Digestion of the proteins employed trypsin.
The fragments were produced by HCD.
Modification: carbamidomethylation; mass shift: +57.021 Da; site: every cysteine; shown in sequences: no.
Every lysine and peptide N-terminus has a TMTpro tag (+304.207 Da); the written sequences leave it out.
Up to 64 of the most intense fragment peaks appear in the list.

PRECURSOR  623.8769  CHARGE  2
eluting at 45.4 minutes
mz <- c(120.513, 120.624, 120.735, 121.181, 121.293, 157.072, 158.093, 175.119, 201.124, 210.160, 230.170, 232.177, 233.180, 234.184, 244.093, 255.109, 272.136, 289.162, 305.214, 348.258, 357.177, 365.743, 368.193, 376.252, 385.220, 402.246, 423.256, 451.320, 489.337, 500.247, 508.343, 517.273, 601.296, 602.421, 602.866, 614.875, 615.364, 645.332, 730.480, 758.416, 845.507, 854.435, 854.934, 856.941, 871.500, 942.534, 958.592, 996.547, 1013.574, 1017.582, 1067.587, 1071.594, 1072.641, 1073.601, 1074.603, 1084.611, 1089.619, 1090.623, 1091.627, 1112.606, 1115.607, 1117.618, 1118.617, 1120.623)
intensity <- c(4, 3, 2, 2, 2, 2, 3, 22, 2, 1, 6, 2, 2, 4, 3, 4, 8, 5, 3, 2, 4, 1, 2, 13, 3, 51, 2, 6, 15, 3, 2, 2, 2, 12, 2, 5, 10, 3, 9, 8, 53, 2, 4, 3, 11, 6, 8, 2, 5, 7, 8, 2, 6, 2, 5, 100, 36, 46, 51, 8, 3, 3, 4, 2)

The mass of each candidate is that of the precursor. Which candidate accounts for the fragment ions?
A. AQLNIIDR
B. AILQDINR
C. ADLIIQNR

Answer: B, AILQDINR.

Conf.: confident
Peaks accounted for:
| m/z | ion |
|---|---|
| 158.093 | y1-17 |
| 175.119 | y1 |
| 244.093 | internal QD |
| 272.136 | y2-17 |
| 289.162 | y2 |
| 305.214 | whole tag |
| 348.258 | a1 |
| 357.177 | internal LQD |
| 376.252 | b1 |
| 385.220 | y3-17 |
| 402.246 | y3 |
| 489.337 | b2 |
| 500.247 | y4-17 |
| 517.273 | y4 |
| 602.421 | b3 |
| 614.875 | precursor-18^2 |
| 615.364 | precursor-17^2 |
| 645.332 | y5 |
| 730.480 | b4 |
| 758.416 | y6 |
| 845.507 | b5 |
| 871.500 | y7 |
| 958.592 | b6 |
| 1072.641 | b7 |